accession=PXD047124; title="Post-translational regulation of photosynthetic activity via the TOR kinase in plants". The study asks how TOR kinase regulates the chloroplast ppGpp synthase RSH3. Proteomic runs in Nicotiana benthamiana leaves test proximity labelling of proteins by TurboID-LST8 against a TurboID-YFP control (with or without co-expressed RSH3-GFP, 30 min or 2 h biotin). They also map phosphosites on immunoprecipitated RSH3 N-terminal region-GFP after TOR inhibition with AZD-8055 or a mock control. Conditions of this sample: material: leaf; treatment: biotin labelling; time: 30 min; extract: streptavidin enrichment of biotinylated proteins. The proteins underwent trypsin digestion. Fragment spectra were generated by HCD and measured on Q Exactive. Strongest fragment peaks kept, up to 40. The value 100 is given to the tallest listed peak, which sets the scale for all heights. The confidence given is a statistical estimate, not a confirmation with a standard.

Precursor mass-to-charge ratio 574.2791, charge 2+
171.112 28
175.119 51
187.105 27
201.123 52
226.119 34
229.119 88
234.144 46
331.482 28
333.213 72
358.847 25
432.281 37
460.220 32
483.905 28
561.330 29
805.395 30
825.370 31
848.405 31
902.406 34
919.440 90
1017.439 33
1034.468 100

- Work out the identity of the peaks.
  234.144: y2 +SK, 333.213: y3 +V, 432.281: y4 +V, 561.330: y5 +E, 805.395: y7 +DE, 919.440: y8 +N, 460.220: y8^2, 1034.468: y9 +D, 229.119: b2 +LD, 902.406: y8-NH3, 1017.439: y9-NH3, 201.123: a2

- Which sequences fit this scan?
  1) LDNDEEVVSK [99%]

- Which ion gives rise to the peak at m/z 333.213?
  m/z 333.213 represents y3, namely the last 3 residues (VSK), charge 1+.

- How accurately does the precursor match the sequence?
  The theoretical value, m/z 574.2775, yields a relative error of +2.8 ppm.